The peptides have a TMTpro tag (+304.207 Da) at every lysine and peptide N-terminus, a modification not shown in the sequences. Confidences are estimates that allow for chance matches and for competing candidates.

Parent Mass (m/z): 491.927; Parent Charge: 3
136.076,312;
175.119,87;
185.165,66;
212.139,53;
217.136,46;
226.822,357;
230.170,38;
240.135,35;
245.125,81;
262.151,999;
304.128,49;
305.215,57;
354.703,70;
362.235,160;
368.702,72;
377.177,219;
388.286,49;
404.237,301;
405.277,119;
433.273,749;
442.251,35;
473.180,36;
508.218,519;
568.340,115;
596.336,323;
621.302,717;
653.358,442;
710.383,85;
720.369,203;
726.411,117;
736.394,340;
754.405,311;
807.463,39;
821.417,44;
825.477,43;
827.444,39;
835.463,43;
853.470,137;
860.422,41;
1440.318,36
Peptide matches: {"GAYGTVIMDSR": "99%"}
Mods: only the fixed ones; Cleavages seen: 10 of 10; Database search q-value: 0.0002; Neutral mass: 1472.759 Da; Residues the ladder does not order: none
Explained peaks:
y2+	262.15
b2+	433.27
y5+	621.30
y4+	508.22
b4+	653.36
b5-H2O+	736.39
b3+	596.34
imm(Y)	136.08
b5+	754.41
y3+	377.18
y6+	720.37
b1+	362.24
b6+	853.47
a2+	405.28
a5+	726.41
a3+	568.34
y1+	175.12
y2-NH3+	245.13
intact tag	305.22
y7+	821.42
b6-H2O+	835.46
a6+	825.48
y8-H2O+	860.42

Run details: Digestion: trypsin. Mass spectrometer used: Orbitrap Fusion Lumos.